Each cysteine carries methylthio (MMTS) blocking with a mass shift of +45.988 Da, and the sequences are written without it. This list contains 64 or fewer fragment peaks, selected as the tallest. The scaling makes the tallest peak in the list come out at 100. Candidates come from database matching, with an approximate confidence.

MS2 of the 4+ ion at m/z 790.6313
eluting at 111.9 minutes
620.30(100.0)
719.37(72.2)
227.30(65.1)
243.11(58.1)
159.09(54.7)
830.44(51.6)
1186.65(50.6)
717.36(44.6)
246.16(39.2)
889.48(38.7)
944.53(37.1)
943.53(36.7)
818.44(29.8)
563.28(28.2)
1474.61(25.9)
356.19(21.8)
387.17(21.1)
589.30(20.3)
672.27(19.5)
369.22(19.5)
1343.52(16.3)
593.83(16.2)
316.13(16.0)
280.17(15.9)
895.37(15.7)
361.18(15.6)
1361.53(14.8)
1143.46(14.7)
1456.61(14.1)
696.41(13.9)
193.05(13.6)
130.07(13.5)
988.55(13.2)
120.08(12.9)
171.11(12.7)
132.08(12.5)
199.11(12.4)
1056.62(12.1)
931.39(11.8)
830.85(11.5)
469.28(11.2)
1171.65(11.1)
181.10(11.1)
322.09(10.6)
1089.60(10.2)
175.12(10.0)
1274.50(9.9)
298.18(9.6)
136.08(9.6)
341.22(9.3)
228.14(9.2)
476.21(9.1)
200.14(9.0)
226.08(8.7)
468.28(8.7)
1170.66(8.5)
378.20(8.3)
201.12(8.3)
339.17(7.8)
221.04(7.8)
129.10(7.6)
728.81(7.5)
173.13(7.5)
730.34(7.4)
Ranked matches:
1. ACTVLGDHGGEGMSLWEALPTVAVVGGQSSGK | 0.99
PTMs: only the fixed ones; Chemical formula: C134H215N37O45S3; Calculated mass: 3158.4835 Da; Error: +4.0 ppm; Bond coverage: 17 of 31; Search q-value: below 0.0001; Protein match: Phragmoplastin DRP1C (DRP1C, Q8LF21); Residues: 17-48
Explained peaks: 129.10 = y1-H2O; 159.09 = imm(W); 171.11 = int. LG; 173.13 = int. TV-CO; 181.10 = int. PT-H2O; 193.05 = a2; 199.11 = int. PT; 201.12 = int. TV; 221.04 = b2; 243.11 = int. GGQ; 280.17 = int. PTV-H2O; 298.18 = int. PTV; 316.13 = int. WE; 322.09 = b3; 369.22 = int. PTVA; 378.20 = y4; 387.17 = int. WEA; 468.28 = int. PTVAV; 563.28 = y6; 593.83 = y13^2; 620.30 = y7; 672.27 = b14-H2O^2; 719.37 = y8; 728.81 = b15-H2O^2; 818.44 = y9; 830.85 = b16^2; 889.48 = y10; 895.37 = b17^2; 988.55 = y11; 1089.60 = y12; 1143.46 = b12; 1186.65 = y13; 1274.50 = b13; 1343.52 = b14-H2O; 1361.53 = b14; 1456.61 = b15-H2O; 1474.61 = b15

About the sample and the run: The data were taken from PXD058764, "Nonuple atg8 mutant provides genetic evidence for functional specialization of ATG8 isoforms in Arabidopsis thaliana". Sample organism: Arabidopsis thaliana. Experimental condition: strain: Col-0; material: seedlings, 7-day-old; extract: streptavidin pull-down of biotinylated proteins, on-bead trypsin digest. The peptides result from digestion with trypsin. Mass spectrometer Orbitrap Exploris 480, fragmentation HCD.